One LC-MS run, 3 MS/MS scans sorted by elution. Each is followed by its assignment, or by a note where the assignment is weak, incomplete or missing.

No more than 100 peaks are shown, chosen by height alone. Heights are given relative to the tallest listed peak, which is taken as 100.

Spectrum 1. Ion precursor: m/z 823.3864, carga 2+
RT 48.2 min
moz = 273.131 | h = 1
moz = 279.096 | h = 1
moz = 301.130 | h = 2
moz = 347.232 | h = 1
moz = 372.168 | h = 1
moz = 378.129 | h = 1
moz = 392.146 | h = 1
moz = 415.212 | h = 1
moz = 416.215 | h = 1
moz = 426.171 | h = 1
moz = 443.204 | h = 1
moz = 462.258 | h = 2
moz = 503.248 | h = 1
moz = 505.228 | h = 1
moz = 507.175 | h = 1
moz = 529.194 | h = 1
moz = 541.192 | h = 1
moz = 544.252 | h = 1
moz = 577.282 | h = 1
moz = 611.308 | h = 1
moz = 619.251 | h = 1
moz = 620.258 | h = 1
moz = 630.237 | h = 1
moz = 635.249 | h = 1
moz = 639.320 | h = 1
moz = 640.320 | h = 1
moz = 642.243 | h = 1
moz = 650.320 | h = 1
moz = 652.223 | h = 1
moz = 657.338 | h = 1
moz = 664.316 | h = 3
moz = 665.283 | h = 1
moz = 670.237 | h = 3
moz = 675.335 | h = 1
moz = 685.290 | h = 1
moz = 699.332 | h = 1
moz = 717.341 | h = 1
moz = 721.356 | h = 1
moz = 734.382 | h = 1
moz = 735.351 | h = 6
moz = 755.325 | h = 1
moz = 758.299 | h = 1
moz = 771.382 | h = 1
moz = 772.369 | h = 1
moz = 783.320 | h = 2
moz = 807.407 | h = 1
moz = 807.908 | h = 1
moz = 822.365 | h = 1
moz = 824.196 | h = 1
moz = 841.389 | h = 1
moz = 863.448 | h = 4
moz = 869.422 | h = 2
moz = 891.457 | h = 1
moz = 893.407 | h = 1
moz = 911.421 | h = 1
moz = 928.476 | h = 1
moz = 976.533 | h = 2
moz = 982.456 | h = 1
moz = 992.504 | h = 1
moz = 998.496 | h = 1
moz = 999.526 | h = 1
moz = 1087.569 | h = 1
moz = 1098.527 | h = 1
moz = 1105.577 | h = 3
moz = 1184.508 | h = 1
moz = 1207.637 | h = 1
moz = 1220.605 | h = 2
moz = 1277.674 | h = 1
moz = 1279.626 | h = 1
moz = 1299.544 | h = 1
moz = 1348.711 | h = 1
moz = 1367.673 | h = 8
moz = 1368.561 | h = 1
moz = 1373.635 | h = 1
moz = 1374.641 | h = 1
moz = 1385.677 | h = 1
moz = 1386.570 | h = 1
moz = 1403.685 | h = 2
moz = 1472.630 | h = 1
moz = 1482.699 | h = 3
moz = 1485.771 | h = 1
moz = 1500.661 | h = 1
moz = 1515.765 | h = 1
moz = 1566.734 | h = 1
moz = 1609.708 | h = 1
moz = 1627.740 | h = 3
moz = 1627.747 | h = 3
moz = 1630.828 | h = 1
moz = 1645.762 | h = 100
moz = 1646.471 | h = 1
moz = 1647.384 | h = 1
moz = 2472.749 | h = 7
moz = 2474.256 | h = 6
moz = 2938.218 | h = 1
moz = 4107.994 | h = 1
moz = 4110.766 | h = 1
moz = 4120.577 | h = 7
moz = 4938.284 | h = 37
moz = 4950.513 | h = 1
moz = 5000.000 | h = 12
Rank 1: YDFDELKASDDSIK
Chance of being right: 99%
Mods: none
Share of listed intensity explained: 56%
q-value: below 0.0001
Identified fragments: 279.096 b2+, 347.232 y3+, 426.171 b3+, 462.258 y4+, 541.192 b4+, 577.282 y5+, 642.243 a5+, 652.223 b5-H2O+, 664.316 y6+, 670.237 b5+, 675.335 y12-H2O++, 717.341 y7-H2O+, 735.351 y7+, 755.325 a6+, 783.320 b6+, 863.448 y8+, 893.407 b7-H2O+, 911.421 b7+, 976.533 y9+, 982.456 b8+, 1087.569 y10-H2O+, 1105.577 y10+, 1184.508 b10+, 1220.605 y11+, 1299.544 b11+, 1367.673 y12+, 1368.561 b12-H2O+, 1386.570 b12+, 1482.699 y13+, 1645.762 prec+

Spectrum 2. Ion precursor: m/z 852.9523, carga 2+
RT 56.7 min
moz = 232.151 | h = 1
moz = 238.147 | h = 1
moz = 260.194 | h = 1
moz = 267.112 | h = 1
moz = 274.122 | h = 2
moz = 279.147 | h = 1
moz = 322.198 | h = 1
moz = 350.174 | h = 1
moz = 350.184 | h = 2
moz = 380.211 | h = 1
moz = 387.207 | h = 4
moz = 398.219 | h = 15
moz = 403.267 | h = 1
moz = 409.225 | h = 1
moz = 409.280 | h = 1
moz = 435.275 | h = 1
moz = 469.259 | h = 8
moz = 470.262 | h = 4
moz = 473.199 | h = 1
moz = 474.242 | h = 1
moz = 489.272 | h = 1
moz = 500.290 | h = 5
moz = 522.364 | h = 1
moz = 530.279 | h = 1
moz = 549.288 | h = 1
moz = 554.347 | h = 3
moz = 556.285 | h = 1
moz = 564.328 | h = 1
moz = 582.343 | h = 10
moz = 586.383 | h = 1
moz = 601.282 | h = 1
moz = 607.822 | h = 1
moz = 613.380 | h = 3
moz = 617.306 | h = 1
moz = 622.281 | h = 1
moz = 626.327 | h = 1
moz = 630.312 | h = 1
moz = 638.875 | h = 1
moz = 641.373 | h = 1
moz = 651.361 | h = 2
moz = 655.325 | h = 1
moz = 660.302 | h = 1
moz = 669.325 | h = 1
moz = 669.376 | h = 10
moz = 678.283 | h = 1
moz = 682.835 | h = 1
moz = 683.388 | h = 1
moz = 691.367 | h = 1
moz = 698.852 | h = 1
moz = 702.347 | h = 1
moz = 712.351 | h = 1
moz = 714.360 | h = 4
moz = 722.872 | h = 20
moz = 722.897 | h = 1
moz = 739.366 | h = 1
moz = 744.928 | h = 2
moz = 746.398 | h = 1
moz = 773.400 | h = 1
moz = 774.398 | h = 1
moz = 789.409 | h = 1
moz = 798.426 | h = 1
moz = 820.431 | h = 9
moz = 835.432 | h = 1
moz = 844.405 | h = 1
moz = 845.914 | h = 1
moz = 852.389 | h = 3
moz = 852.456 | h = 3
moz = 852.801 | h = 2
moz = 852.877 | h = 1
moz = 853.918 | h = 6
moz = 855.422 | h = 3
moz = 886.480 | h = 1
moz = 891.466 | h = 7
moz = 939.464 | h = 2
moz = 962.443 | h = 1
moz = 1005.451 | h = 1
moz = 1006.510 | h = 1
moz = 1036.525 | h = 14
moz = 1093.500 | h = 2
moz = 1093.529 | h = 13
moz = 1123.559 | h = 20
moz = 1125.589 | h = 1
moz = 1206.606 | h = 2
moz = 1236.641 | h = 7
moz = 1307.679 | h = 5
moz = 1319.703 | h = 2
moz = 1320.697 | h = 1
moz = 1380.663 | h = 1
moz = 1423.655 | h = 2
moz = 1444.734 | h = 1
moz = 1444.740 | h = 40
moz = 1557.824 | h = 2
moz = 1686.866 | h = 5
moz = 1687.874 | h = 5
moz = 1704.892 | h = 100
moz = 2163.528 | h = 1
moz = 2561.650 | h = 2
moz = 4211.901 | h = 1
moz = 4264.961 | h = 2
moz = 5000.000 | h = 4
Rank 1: FIHALSPNIYC(+57.02)TLR
Chance of being right: 99%
Mods: carbamidomethylation on C11
Share of listed intensity explained: 57%
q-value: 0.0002
Identified fragments: 380.211 b3-H2O+, 398.219 b3+, 435.275 int. IHAL, 469.259 b4+, 470.262 b4+ iso1, 549.288 y4+, 554.347 a5+, 564.328 b5-H2O+, 582.343 b5+, 641.373 a6+, 651.361 b6-H2O+, 669.376 b6+, 712.351 y5+, 714.360 y12-NH3++, 722.872 y12++, 939.464 y7+, 1036.525 y8+, 1123.559 y9+, 1236.641 y10+, 1307.679 y11+, 1444.734 y12+, 1557.824 y13+, 1704.892 prec+

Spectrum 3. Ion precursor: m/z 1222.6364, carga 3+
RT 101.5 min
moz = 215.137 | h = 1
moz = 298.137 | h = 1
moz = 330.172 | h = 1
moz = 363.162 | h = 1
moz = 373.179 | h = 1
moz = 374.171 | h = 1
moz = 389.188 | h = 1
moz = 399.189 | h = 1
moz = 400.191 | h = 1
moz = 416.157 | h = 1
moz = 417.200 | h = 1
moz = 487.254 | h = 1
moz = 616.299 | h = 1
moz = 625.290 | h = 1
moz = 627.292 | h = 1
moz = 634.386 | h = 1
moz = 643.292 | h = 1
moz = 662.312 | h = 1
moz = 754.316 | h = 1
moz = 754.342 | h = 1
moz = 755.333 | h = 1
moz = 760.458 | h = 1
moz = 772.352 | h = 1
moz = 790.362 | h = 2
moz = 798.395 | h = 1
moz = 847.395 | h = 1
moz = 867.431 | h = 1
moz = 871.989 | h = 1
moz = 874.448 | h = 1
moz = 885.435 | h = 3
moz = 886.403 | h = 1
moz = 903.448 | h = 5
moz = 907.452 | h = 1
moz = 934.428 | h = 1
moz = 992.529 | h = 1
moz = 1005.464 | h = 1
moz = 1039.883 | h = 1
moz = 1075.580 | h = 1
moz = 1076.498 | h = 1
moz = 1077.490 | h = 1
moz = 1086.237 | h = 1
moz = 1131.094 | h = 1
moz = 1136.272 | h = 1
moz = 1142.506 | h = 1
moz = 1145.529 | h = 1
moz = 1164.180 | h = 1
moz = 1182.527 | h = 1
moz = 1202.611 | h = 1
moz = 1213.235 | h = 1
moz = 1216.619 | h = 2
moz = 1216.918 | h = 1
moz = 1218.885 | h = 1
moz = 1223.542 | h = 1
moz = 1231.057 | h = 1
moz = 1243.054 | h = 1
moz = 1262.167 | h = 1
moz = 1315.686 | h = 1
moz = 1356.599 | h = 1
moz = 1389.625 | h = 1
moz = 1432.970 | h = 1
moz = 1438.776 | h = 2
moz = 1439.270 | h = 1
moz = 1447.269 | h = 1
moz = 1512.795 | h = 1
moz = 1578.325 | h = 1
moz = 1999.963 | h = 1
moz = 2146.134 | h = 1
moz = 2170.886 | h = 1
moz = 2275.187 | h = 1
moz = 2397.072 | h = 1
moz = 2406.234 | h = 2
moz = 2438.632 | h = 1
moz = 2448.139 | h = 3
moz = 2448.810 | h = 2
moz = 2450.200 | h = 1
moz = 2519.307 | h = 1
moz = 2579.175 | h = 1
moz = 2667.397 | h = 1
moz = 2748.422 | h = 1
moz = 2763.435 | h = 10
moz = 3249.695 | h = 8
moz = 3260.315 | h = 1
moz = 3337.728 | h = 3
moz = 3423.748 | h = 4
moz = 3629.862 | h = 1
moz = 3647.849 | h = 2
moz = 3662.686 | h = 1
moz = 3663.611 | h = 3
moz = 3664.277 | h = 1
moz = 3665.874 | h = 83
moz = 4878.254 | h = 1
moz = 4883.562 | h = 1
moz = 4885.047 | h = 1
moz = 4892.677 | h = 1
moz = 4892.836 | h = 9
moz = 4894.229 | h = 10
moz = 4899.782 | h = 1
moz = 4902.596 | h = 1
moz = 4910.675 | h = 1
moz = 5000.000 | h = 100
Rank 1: EISSPEFLPFLMQYQNSILIIEDAENIIKDR
Chance of being right: 60%
Identified fragments: 215.137 a2+, 399.189 b4-H2O+, 400.191 b4-H2O+ iso1, 417.200 b4+, 625.290 b6-H2O+, 643.292 b6+, 772.352 b7-H2O+, 790.362 b7+, 885.435 b8-H2O+, 903.448 b8+, 992.529 y17++, 1202.611 y10+, 1216.619 prec-H2O+++, 1315.686 y11+, 1438.776 y24++, 1439.270 y24++ iso1, 2275.187 y19+, 2406.234 y20+, 2519.307 y21+, 2763.435 y23+, 3249.695 y27+, 3423.748 y29+, 3665.874 prec+

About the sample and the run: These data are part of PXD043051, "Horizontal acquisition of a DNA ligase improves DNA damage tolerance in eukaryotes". Sample source (organism): Adineta vaga. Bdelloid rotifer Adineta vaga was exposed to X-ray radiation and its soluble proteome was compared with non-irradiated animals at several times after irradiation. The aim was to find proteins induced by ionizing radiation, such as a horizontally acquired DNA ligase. Experimental condition: material: whole animal soluble protein extract. The peptides come from proteins digested with trypsin. What were the spectra measured on? timsTOF Pro.